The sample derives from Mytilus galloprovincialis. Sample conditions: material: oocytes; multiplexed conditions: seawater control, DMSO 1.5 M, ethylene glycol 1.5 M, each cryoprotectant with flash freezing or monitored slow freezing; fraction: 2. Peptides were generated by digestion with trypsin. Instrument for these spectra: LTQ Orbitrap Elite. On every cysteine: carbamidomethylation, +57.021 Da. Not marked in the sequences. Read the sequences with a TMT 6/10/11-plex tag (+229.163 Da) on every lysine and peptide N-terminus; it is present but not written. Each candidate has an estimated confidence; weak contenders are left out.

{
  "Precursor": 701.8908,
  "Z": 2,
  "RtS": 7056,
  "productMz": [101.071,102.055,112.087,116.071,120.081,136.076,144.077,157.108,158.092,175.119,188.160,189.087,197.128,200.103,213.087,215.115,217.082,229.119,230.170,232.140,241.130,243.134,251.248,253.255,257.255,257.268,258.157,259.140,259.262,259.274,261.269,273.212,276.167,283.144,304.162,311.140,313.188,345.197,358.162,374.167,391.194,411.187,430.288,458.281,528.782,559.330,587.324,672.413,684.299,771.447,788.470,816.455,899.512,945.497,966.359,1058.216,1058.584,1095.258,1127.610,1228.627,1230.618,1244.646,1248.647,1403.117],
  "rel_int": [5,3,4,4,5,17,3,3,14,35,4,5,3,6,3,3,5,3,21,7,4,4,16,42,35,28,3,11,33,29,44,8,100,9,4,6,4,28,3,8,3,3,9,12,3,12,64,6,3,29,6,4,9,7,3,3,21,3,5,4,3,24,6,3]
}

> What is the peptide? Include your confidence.
DLEIAQLDTR
Match confidence: near certain, 99%

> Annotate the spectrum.
175.119 (y1) | 276.167 (y2) | 391.194 (y3) | 816.455 (y7) | 945.497 (y8) | 1058.584 (y9) | 345.197 (b1) | 458.281 (b2) | 587.324 (b3) | 771.447 (b5) | 899.512 (b6) | 1127.610 (b8) | 157.108 (y1-H2O) | 158.092 (y1-NH3) | 258.157 (y2-H2O) | 259.140 (y2-NH3) | 374.167 (y3-NH3) | 430.288 (a2) | 559.330 (a3) | 189.087 (internal DT-CO) | 200.103 (internal AQ) | 217.082 (internal DT) | 229.119 (internal LD) | 243.134 (internal LE) | 313.188 (internal IAQ) | 101.071 (immonium Q) | 102.055 (immonium E) | 112.087 (immonium R-NH3) | 230.170 (tag ion)

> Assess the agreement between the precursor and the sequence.
Compared with the calculated m/z (701.8906), the error amounts to +0.3 ppm.

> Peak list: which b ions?
b1, b2, b3, b5, b6 and b8.